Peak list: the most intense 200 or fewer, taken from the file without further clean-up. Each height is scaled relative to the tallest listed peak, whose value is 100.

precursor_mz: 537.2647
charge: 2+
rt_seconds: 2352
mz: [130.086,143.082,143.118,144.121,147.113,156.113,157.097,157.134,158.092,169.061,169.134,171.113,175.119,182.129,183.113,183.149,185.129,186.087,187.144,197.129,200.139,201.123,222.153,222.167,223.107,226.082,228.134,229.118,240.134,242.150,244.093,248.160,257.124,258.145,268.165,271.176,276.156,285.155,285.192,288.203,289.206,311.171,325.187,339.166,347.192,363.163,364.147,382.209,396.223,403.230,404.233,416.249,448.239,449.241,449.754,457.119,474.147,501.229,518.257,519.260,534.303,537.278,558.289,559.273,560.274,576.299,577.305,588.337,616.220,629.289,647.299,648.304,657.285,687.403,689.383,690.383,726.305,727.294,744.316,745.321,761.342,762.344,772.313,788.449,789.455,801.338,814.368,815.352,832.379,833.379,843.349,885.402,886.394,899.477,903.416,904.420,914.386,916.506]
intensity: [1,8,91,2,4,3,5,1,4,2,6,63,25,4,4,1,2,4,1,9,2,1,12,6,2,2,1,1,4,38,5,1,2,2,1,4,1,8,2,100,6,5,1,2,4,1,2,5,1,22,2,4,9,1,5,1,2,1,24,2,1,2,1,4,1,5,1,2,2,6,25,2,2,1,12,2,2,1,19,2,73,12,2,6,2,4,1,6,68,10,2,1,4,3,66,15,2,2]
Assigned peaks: 143.08 int(AA), 143.12 a2, 144.12 a2 isotope, 157.13 int(LA-CO), 158.09 y1-NH3, 171.11 b2, 175.12 y1, 185.13 int(LA), 186.09 int(AN), 201.12 int(DL-CO), 226.08 int(NE-H2O), 229.12 int(DL), 242.15 b3, 244.09 int(NE), 257.12 int(AAN), 271.18 y2-NH3, 288.20 y2, 289.21 y2 isotope, 403.23 y3, 404.23 y3 isotope, 474.15 int(NEDD), 501.23 y4-NH3, 518.26 y4, 519.26 y4 isotope, 629.29 y5-H2O, 647.30 y5, 648.30 y5 isotope, 744.32 y6-NH3, 745.32 y6-NH3 isotope, 761.34 y6, 762.34 y6 isotope, 814.37 y7-H2O, 815.35 y7-NH3, 832.38 y7, 833.38 y7 isotope, 885.40 y8-H2O, 886.39 y8-NH3, 903.42 y8, 904.42 y8 isotope
Peptide call: GLAANEDDLR, very high
Mods: none
Elemental formula: C43H72N14O18
Precursor mass error: -0.1 ppm
Cleavages seen: 8 of 9
Source protein: Plastid lipid-associated protein/fibrillin conserved domain-containing protein (KK1_007370, A0A151U5T9)
Protein positions: 82-91
Organism: Cajanus cajan
Residues whose order the peaks leave open: G1-L2
Likely interfering peptide: GVQVIQTAEK, 2+, precursor 536.80. Ions: 147.11 y1, 157.10 b2, 276.16 y2, 285.16 b3, 347.19 y3, 448.24 y4, 576.30 y5, 689.38 y6, 788.45 y7, 916.51 y8

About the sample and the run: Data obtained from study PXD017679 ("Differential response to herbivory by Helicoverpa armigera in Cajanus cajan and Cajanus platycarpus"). Origin (species): Cajanus cajan. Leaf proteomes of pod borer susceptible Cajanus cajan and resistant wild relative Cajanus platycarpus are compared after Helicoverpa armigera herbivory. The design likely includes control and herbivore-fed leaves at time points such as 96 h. Sample details: material: leaf. Proteolysis: trypsin. Measured on Q Exactive HF.